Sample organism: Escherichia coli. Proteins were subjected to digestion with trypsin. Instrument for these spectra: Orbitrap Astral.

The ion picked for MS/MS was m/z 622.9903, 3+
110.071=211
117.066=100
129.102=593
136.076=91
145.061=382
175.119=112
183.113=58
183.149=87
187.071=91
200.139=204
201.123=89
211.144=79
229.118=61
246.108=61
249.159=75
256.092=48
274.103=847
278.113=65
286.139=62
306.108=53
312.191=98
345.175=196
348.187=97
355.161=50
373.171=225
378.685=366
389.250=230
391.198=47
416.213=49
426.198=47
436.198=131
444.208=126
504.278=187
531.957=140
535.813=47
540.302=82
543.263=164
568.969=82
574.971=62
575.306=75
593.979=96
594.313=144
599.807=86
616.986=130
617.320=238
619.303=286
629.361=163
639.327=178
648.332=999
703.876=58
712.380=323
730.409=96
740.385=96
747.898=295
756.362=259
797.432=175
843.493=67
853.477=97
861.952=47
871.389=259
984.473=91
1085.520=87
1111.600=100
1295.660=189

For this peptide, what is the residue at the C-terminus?
Arginine, written R.

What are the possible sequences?
1. SGEVAKPLTLDHDDLTR (prob. 99%)

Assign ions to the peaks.
648.332 y11(2+); 274.103 b3; 145.061 b2; 378.685 y6(2+); 712.380 y12(2+); 747.898 y13(2+); 619.303 y5; 756.362 y6; 871.389 y7; 617.320 parent-NH3(3+); 389.250 y3; 373.171 b4; 110.071 H immonium; 200.139 internal-AK; 345.175 a4; 1295.660 y11; 504.278 y4; 639.327 y11-H2O(2+); 797.432 y14(2+); 543.263 y9(2+); 594.313 y16(3+) isotope; 531.957 y14(3+); 436.198 y7(2+); 616.986 parent-H2O(3+); 444.208 b5; 175.119 y1; 117.066 a2; 1111.600 b11; 312.191 internal-PLT; 593.979 y16(3+); 984.473 y8; 187.071 internal-GE; 201.123 internal-EV-CO; 183.149 internal-PL-CO; 1085.520 y9; 599.807 y10(2+); 540.302 internal-PLTLD; 211.144 internal-PL; 575.306 y15(3+) isotope; 574.971 y15(3+); 286.139 internal-GEV; 246.108 a3; 229.118 internal-EV; 355.161 b4-H2O; 416.213 a5; 256.092 b3-H2O; 861.952 y15(2+); 426.198 b5-H2O